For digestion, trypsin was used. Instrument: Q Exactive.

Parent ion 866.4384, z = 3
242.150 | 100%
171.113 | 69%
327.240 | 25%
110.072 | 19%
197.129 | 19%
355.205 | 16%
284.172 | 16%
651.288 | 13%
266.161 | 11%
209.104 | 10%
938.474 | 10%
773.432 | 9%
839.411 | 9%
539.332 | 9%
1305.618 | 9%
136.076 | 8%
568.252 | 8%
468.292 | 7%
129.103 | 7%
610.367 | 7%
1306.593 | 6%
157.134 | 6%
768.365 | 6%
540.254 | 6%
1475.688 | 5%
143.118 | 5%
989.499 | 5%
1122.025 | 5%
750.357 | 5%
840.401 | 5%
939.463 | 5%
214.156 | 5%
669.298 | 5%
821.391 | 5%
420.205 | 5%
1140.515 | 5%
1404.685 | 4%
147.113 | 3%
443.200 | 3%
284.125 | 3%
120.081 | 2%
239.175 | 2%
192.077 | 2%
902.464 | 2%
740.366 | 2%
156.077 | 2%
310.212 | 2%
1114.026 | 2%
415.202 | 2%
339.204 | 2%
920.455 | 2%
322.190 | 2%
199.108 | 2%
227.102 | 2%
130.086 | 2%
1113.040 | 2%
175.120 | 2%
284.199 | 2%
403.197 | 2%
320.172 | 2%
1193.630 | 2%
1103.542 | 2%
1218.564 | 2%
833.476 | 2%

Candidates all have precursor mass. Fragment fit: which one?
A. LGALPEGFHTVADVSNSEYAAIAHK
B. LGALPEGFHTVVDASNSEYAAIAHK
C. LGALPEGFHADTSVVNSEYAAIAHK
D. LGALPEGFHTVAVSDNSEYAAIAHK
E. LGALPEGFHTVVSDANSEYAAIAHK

LGALPEGFHTVAVSDNSEYAAIAHK, labeled D.

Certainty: 0.99
Matched peaks:
b3+ 242.150
b2+ 171.113
imm. H 110.072
y3+ 355.205
y2+ 284.172
y2-H2O+ 266.161
int AH 209.104
y7+ 773.432
b17-H2O++ 839.411
y5+ 539.332
y12+ 1305.618
imm. Y 136.076
int PEGFH 568.252
y4+ 468.292
y1-H2O+ 129.103
y6+ 610.367
y14+ 1475.688
a2+ 143.118
y9+ 989.499
y21++ 1122.025
a3+ 214.156
int PEGFHT 669.298
y13+ 1404.685
y1+ 147.113
int GFHT 443.200
int PEG 284.125
imm. F 120.081
y8+ 902.464
int GALP 339.204
int IAH 322.190
int PE-CO 199.108
int PE 227.102
y1-NH3+ 130.086
b22-H2O++ 1113.040
b12+ 1193.630
y10+ 1103.542
y11+ 1218.564